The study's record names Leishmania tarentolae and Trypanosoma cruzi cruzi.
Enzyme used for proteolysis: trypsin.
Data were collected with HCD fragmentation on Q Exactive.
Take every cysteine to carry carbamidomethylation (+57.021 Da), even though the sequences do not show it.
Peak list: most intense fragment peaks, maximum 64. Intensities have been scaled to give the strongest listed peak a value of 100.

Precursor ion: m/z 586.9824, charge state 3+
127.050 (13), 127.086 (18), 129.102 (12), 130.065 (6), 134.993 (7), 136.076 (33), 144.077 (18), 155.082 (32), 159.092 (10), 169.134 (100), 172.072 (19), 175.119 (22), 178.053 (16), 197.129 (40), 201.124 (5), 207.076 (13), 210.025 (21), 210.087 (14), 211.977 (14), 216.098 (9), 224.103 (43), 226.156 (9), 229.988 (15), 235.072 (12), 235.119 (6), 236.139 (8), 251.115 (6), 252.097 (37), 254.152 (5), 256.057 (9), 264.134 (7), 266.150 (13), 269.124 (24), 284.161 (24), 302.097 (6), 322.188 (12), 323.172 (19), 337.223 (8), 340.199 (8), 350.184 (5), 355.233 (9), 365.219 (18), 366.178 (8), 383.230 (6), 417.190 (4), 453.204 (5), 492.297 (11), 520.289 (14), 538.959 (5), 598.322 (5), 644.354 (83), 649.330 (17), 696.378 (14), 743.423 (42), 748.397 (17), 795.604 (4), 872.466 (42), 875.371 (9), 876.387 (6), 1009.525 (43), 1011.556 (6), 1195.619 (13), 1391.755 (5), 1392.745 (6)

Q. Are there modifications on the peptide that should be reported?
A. None.

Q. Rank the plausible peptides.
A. {"NGPVPVSVHEVPLMQR": 0.99}

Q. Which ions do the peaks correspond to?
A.
a2: 144.077
b2: 172.072
y1: 175.119
b3-H2O: 251.115
b3-NH3: 252.097
GPV internal: 254.152
PVS-H2O internal: 266.150
b3: 269.124
PVS internal: 284.161
b4-H2O: 350.184
VHE internal: 366.178
VPVS internal: 383.230
y3-NH3: 417.190
PVSVH internal: 520.289
y10 2+: 598.322
y5: 644.354
PVSVHE internal: 649.330
y12 2+: 696.378
y6: 743.423
y7: 872.466
y8: 1009.525
y10: 1195.619
y12: 1391.755

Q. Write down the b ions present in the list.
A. b2 and b3.